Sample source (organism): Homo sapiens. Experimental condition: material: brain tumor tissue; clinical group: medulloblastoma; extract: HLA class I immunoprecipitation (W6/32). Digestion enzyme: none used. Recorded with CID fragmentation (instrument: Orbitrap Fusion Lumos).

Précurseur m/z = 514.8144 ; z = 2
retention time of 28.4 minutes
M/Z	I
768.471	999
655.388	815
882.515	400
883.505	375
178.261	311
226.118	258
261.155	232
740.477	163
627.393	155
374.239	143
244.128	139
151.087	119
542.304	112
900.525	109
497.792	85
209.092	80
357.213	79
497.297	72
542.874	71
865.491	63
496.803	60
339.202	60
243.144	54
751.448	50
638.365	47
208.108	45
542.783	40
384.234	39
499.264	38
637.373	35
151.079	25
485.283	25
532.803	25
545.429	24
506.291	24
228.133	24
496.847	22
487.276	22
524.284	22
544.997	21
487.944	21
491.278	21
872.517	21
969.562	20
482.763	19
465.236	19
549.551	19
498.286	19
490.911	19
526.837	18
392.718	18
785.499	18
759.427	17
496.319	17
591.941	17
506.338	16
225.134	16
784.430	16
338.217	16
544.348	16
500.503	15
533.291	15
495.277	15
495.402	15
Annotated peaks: 261.155 [y2], 374.239 [y3], 544.348 [y5], 872.517 [y8], 384.234 [b3], 485.283 [b4], 243.144 [b4++], 542.304 [b5], 655.388 [b6], 768.471 [b7], 882.515 [b8], 244.128 [y2-NH3], 357.213 [y3-NH3], 637.373 [b6-H2O], 638.365 [b6-NH3], 751.448 [b7-NH3], 865.491 [b8-NH3], 627.393 [a6], 740.477 [a7], 228.133 [LN internal]
Leading candidate: RLNTGILNK
Match confidence: confident, 99%
Error: +0.4 ppm
Explained intensity: 61%
Backbone bonds with an ion: 7 of 8
Taxon: Homo sapiens
Observed mass: 1027.614 Da
Order not fixed by the main ion series: L2-N3